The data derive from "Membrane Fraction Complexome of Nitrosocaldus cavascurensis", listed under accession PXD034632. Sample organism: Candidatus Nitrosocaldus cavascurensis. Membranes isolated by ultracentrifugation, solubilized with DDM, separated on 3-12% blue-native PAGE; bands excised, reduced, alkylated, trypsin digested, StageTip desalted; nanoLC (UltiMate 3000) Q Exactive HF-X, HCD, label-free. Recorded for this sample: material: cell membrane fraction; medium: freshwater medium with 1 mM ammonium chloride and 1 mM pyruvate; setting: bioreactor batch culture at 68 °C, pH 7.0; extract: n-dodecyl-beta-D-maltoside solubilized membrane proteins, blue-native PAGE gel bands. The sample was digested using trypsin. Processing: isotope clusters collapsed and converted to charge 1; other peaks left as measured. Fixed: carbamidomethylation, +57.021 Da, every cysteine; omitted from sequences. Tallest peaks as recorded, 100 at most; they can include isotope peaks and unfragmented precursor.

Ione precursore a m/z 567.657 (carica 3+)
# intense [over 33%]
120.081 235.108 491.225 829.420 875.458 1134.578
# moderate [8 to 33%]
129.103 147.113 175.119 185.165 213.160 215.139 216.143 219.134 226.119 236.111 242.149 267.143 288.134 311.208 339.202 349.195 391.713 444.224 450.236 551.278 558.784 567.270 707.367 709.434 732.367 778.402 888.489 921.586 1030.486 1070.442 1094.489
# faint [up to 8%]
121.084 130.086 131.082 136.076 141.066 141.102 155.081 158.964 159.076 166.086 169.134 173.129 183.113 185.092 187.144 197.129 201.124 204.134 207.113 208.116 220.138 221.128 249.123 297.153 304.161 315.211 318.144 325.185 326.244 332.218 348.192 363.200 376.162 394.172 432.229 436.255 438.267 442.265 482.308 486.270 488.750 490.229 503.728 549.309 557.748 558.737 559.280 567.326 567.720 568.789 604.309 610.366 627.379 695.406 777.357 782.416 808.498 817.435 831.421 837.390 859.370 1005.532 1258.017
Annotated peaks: 175.119 is y_1; 363.200 is y_3; 551.278 is y_5; 707.367 is y_7; 778.402 is y_8; 875.458 is y_9; 242.149 is b_3; 438.267 is b_5-H2O; 695.406 is b_8-H2O; 808.498 is b_9-H2O
Best hit: AAVLTVGTLPAGVTSTSR [90%]
Monoisotopic mass: 1699.9468 Da | Intensity explained: 15% | Protein match: Putative Surface associated S-layer protein (NCAV_0187, A0A2K5AP30) | Species: Candidatus Nitrosocaldus | Precursor neutral mass: 1699.949 Da | Cleavage: one end was not made by the enzyme | Stretches of unproven order: A1-V3, L4-L9, G12-V13, T14-S15, T16-S17